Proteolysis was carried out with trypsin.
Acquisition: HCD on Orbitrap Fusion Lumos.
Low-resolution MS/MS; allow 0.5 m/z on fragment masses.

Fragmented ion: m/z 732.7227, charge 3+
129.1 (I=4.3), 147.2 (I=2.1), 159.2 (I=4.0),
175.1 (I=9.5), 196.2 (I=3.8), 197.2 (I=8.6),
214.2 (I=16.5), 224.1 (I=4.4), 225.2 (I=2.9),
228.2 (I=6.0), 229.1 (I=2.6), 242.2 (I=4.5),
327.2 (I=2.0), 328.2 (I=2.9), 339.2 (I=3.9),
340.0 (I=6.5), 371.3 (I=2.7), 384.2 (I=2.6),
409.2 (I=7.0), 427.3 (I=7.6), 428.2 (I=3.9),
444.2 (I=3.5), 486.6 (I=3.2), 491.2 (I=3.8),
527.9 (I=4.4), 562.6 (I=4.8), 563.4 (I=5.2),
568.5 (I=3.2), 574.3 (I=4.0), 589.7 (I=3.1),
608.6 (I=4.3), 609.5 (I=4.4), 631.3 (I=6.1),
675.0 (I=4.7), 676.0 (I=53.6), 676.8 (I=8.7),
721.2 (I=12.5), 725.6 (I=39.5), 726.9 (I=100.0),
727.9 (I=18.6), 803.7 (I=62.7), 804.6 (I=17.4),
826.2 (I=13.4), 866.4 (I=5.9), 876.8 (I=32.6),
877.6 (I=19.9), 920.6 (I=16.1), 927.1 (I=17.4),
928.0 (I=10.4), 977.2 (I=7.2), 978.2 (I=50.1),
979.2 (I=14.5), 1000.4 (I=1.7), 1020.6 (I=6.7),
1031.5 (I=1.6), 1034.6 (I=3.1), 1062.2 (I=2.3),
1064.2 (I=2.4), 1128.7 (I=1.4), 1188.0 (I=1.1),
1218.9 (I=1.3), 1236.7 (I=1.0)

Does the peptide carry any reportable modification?
The answer is no.

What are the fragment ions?
175.1: y1 +R
676.0: y12²⁺
725.6: y13²⁺ +V
803.7: y15²⁺ +GV
876.8: y16²⁺ +F
920.6: y17²⁺ +S
978.2: y18²⁺ +D
1034.6: y19²⁺ +I
242.2: b2 +QI
444.2: b4 +DS
1020.6: y9-NH3
224.1: b2-H2O
339.2: b3-H2O
427.3: b4-NH3
574.3: b5-NH3
631.3: b6-NH3
527.9: b10-H2O²⁺
214.2: a2
726.9: parent-H2O³⁺

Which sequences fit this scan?
QIDSFGVVPESGSLKSPHRR (99%)

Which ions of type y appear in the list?
y1, y12, y13, y15, y16, y17, y18 and y19.

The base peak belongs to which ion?
It is parent-H2O³⁺ at m/z 726.9: the whole peptide after loss of water.